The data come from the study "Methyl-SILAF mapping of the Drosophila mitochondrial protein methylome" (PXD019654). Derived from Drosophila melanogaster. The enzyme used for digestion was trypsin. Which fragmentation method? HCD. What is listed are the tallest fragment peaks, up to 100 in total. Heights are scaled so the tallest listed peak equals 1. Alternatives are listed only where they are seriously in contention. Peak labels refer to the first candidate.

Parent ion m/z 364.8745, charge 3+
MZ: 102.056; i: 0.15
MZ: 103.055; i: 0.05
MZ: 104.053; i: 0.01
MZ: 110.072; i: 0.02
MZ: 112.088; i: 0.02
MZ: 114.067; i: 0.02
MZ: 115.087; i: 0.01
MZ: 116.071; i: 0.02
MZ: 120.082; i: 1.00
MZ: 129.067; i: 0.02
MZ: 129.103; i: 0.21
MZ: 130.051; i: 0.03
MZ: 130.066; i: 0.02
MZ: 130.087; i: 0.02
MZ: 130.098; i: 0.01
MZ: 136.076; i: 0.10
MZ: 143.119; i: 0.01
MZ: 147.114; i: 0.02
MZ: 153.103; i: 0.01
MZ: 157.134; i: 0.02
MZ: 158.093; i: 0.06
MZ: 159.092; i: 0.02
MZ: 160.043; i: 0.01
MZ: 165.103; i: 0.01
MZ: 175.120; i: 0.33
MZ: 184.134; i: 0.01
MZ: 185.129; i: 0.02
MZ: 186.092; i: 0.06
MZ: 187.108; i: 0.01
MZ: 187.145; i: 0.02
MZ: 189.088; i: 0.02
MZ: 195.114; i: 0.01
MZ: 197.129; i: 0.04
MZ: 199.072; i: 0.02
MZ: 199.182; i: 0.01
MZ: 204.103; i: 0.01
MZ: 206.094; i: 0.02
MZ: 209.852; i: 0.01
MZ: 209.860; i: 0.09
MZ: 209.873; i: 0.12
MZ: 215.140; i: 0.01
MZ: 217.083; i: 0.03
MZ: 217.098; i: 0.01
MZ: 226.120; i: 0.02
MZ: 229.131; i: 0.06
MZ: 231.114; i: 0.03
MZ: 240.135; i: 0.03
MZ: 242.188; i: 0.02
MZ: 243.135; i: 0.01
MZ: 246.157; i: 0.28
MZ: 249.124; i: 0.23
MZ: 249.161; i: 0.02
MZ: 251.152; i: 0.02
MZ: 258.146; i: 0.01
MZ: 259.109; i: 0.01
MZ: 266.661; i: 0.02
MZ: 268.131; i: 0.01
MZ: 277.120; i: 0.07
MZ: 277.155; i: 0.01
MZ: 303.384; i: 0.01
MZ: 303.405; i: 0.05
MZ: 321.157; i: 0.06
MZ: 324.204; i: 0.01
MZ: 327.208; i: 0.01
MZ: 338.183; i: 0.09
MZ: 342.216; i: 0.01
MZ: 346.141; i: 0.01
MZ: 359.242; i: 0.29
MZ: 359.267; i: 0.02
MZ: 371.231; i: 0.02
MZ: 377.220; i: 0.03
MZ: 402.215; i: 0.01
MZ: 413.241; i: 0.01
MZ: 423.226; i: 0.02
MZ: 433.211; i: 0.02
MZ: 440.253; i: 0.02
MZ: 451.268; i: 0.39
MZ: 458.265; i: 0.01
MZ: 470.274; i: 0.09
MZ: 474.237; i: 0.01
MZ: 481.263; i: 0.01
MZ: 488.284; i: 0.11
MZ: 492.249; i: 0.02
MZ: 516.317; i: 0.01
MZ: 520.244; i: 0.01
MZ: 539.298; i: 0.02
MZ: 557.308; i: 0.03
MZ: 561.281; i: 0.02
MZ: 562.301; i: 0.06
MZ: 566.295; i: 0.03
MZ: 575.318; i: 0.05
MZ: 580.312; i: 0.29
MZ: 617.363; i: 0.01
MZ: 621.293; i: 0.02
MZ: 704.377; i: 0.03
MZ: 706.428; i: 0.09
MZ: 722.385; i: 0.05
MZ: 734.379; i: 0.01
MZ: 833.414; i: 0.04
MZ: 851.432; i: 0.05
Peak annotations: y1 = 175.12, y2 = 246.16, y3 = 359.24, y4 = 488.28, y5 = 575.32, y6 = 722.39, y7 = 851.43, b2 = 242.19, b3 = 371.23, b6 = 734.38, y1-NH3 = 158.09, y2-NH3 = 229.13, y3-NH3 = 342.22, y4-H2O = 470.27, y5-H2O = 557.31, y6-H2O = 704.38, y7-H2O = 833.41, y8-H2O^2+ = 481.26, internal LA-CO = 157.13, internal LA = 185.13, internal SE-CO = 189.09, internal SE-H2O = 199.07, internal EL-CO = 215.14, internal SE = 217.08, internal KE-H2O = 240.14, internal EL = 243.14, internal EF-CO = 249.12, internal KE = 258.15, internal EF-H2O = 259.11, internal EF = 277.12, internal KEFS = 492.25, imm. E = 102.06, imm. R-NH3 = 112.09, imm. F = 120.08
Peptide call: LKEFSELAR (99%)
Mods: none | Chemical formula: C49H81N13O15 | Precursor mass error: +3.8 ppm | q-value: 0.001 | Protein match: serine--tRNA ligase (SerRS-m, Q9VF85) | Species: Drosophila melanogaster | Order not fixed by the main ion series: L1-K2